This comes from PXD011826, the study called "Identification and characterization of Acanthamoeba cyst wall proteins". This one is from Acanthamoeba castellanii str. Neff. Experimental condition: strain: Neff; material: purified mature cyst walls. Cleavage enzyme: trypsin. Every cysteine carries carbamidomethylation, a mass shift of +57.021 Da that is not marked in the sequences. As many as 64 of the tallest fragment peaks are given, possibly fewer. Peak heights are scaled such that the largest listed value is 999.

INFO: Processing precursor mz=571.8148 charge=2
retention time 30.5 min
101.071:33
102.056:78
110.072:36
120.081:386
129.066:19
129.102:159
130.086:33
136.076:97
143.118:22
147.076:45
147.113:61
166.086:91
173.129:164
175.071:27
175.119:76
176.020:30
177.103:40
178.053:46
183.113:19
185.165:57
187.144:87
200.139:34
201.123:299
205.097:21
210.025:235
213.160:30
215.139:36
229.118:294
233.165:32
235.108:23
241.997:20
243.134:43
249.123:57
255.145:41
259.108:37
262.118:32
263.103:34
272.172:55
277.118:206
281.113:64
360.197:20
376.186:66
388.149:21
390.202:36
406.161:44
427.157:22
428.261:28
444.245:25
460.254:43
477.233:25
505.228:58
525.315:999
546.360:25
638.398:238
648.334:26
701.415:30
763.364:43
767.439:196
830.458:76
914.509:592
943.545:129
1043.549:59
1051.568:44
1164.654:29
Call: VEFELPGVPR
Confidence: 0.50
Alternatives: VEFEIPGVPR, probability 0.50
Ion assignments under the best match: 102.056 = imm(E), 120.081 = imm(F), 175.119 = y1, 201.123 = a2, 215.139 = int EL-CO, 229.118 = b2, 243.134 = int EL, 249.123 = int EF-CO, 255.145 = y2-NH3, 259.108 = int EF-H2O, 272.172 = y2, 277.118 = int EF, 376.186 = b3, 388.149 = int EFE-H2O, 390.202 = int FEL, 406.161 = int EFE, 428.261 = y4, 477.233 = a4, 505.228 = b4, 525.315 = y5, 638.398 = y6, 767.439 = y7, 914.509 = y8, 1043.549 = y9